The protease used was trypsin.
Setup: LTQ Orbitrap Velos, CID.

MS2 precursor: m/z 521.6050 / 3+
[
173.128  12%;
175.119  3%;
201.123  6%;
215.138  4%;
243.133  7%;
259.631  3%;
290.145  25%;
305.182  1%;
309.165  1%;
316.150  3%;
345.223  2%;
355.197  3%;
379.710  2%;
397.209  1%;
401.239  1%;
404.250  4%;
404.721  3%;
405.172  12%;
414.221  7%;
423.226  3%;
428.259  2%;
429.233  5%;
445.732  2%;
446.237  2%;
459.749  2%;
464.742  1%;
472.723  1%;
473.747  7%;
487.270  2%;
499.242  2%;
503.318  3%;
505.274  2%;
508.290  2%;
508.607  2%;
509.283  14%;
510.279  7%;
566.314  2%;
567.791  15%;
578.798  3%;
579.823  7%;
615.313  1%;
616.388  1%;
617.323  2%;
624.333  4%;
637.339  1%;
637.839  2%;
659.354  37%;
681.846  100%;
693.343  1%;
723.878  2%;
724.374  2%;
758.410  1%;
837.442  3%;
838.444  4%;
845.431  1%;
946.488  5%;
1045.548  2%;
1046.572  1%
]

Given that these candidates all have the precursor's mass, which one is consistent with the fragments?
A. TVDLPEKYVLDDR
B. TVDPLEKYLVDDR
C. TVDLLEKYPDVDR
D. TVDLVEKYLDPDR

Result: A, TVDLPEKYVLDDR. Ion types: b and y; matched: 17 for A, 13 for B, 9 for C and 10 for D.

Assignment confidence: high, 99%
Peak annotations: 175.119 = y1+ | 290.145 = y2+ | 405.172 = y3+ | 259.631 = y4++ | 617.323 = y5+ | 309.165 = y5++ | 567.791 = y9++ | 624.333 = y10++ | 681.846 = y11++ | 201.123 = b2+ | 316.150 = b3+ | 429.233 = b4+ | 946.488 = b8+ | 473.747 = b8++ | 1045.548 = b9+ | 579.823 = b10++ | 637.339 = b11++ | 464.742 = b8-H2O++ | 173.128 = a2+ | 401.239 = a4+ | 355.197 = int(PEK) | 637.839 = b11++ iso1